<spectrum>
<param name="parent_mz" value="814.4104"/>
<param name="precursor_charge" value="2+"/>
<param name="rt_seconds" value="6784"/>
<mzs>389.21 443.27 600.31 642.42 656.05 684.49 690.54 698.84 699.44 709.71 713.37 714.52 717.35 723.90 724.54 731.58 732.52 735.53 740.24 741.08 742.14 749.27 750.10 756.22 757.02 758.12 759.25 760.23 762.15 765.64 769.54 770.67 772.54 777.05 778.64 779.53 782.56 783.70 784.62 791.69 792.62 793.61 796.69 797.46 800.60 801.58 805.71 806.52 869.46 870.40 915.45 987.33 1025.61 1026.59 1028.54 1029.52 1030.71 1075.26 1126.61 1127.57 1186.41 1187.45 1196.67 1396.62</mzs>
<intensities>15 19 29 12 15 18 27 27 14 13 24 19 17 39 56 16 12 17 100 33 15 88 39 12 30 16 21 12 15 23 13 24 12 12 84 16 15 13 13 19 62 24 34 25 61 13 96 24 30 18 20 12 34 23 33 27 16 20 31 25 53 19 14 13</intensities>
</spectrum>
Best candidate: C[Carbamidomethyl]IDITGVRLPTGYY
Certainty: 99%
Mods: carbamidomethylation on C1 | Monoisotopic mass: 1626.8076 Da | Mass error: -0.8 ppm | Intensity explained: 28% | Protein match: Vesicular integral-membrane protein VIP36 (LMAN2, Q12907) | Protein positions: 239-252
Fragment matches: 600.31 is y5 | 713.37 is y6 +L | 869.46 is y7 +R | 1025.61 is y9 +GV | 1126.61 is y10 +T | 389.21 is b3 +C[Carbamidomethyl]ID | 759.25 is b7 | 915.45 is b8 +R | 1028.54 is b9 +L | 723.90 is b13++ | 642.42 is b12++ or b6-H2O | 805.71 is p-H2O++ | 760.23 is b7 M+1 | 870.40 is y7 M+1 | 1026.59 is y9 M+1 | 1029.52 is b9 M+1 | 1127.57 is y10 M+1

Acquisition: The sample analysed here came from Homo sapiens. Proteins were cut into peptides with chymotrypsin. Peptides were fragmented with CID. Expect fragment mass errors of up to 0.5 m/z.